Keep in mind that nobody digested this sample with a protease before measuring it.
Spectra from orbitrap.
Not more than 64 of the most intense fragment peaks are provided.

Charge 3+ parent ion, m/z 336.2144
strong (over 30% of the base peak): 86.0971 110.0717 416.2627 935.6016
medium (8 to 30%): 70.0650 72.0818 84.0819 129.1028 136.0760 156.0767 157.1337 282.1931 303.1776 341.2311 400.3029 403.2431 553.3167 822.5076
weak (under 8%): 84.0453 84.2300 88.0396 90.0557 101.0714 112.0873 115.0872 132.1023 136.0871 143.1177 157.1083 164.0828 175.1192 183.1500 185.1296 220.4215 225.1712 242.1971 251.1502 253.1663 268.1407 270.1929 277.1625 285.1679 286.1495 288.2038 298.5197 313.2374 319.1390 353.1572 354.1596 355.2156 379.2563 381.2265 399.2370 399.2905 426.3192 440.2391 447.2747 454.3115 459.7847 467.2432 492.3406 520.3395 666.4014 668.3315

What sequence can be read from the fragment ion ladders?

Converting the precursor at m/z 336.2144 (3+) to neutral mass gives 1005.621 Da.

y-ion series, C-terminus onward, starting at 19.018 (water plus a proton):
y1 132.1023: +113.0845 = L/I
y2 288.2038: +156.1015 = R
y3 416.2627: +128.0589 = Q
y4 553.3167: +137.0540 = H
y5 666.4014: +113.0847 = L/I
y6 822.5076: +156.1062 = R
y7 935.6016: +113.0940 = L/I
Between the last y ion and the whole peptide (MH+): 71.03 = A

For the b series, read from the N-terminus and start from a proton (1.007):
b2 185.1296: +184.1223 = a mass that would fit A + L/I
b3 341.2311: +156.1015 = R
b4 454.3115: +113.0804 = L/I

The matching peptide is ALRLHQRL; 1005.620 Da is its calculated mass. Note that the steps do not separate L from I.

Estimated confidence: almost certain
Peak assignments:
84.0453  Imm-Q-17
86.0971  Imm-L/I
101.0714  Imm-Q
110.0717  Imm-H
112.0873  Imm-R-17
132.1023  y1
157.1337  a2
185.1296  b2
251.1502  internal LH
270.1929  y2-18
277.1625  y4^2
285.1679  internal QR
288.2038  y2
313.2374  a3
341.2311  b3
399.2370  y3-17
403.2431  y6-17^2
416.2627  y3
426.3192  a4
454.3115  b4
459.7847  y7-17^2
520.3395  internal LRLH
553.3167  y4
666.4014  y5
822.5076  y6
935.6016  y7